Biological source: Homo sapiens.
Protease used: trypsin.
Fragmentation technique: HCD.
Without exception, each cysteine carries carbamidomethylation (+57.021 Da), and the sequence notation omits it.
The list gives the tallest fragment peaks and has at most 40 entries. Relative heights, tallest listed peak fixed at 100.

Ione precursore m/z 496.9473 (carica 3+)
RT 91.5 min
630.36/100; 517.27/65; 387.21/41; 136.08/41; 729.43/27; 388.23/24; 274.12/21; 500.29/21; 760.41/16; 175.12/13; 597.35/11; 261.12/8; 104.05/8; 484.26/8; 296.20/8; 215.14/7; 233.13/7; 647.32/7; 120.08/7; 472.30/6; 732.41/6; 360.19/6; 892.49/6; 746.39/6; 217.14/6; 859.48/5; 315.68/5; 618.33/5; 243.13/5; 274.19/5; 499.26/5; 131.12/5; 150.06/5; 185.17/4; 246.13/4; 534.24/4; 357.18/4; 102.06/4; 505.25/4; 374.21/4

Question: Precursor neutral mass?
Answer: It is 1487.820 Da, since (m/z − 1.00728) × 3 gives that value.

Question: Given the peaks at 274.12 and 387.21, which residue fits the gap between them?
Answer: For a gap of 113.09, the match is leucine or isoleucine (L/I), with residue mass 113.08.

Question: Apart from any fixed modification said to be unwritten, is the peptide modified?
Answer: No, none.

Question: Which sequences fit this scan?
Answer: LCLLPYVLENVR (near certain, 99%)

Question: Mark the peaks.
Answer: 630.36: y5; 517.27: y4; 387.21: b3; 136.08: immonium Y; 729.43: y6; 388.23: y3; 274.12: b2; 500.29: b4; 760.41: b6; 175.12: y1; 597.35: b5; 261.12: int(PY); 484.26: int(CLLP); 215.14: int(LE-CO); 233.13: int(PY-CO); 472.30: a4; 732.41: a6; 360.19: int(PYV); 892.49: y7; 859.48: b7; 315.68: y5(2+); 243.13: int(LE); 274.19: y2; 499.26: y4-H2O; 246.13: a2; 357.18: int(LEN); 102.06: immonium E; 374.21: int(LPY)

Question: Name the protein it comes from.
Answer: Kelch-like protein 6 (KLHL6, Q8WZ60), residues 251 to 262.

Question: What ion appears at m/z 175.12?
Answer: The identity of the m/z 175.12 peak is y1: the last residue (R), charge 1+.

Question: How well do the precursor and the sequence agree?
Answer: The error is +2.0 ppm, given a calculated m/z of 496.9463.